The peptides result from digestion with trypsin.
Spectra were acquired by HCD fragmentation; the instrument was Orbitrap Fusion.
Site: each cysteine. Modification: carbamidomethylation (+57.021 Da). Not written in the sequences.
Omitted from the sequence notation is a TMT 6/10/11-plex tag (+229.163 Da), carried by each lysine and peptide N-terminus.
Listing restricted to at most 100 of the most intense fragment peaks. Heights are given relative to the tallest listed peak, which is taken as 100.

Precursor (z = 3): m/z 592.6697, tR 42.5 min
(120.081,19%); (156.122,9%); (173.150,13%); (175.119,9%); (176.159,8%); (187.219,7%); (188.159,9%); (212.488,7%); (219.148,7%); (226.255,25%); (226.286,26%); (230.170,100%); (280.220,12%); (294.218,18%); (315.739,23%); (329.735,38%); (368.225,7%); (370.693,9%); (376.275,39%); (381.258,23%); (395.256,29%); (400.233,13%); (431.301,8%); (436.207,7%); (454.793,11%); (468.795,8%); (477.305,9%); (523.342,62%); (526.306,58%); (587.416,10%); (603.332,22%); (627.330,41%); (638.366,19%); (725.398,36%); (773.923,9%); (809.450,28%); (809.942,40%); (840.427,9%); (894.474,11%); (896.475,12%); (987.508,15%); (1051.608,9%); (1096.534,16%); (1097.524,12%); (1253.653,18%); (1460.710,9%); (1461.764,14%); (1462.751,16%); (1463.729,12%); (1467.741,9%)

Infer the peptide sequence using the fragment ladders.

Precursor m/z 592.6697, charge 3+, neutral mass 1774.987 Da.

The y ladder begins at 19.018 (water plus a proton) and is read from the C-terminus:
y1 376.275: +357.257 = K(+229.16)
y2 523.342: +147.067 = F
y3 638.366: +115.024 = D
y4 725.398: +87.032 = S
y5 840.427: +115.029 = D
y6 987.508: +147.081 = F
Remaining mass between the last y ion and MH+: 788.49 = an unread stretch

b series, read from the N-terminus, beginning at a proton (1.007):
b 1051.608: +1050.601 = an unread stretch
b 1253.653: +202.045 = possibly D + S (order not shown)
MH+ minus water minus the last b ion: 504.33 = possibly F + K(+229.16) (order not shown)

Reading, N- to C-terminus: <gap 788.49>FDSDFK (unresolved stretches are given as masses).

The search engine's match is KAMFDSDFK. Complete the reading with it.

788.49 Da is [+229.1629]-K[+229.1629]AM, whose residues add up to 788.498.
Whole peptide: calculated 1774.990 Da, measured 1774.987.

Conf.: 0.99
Assigned peaks: 120.081 is imm F, 230.170 is tag ion, 294.218 is b1++, 329.735 is b2++, 376.275 is y1+, 395.256 is b3++, 468.795 is b4++, 523.342 is y2+, 526.306 is b5++, 627.330 is b7++, 638.366 is y3+, 725.398 is y4+, 840.427 is y5+, 987.508 is y6+, 1051.608 is b5+, 1253.653 is b7+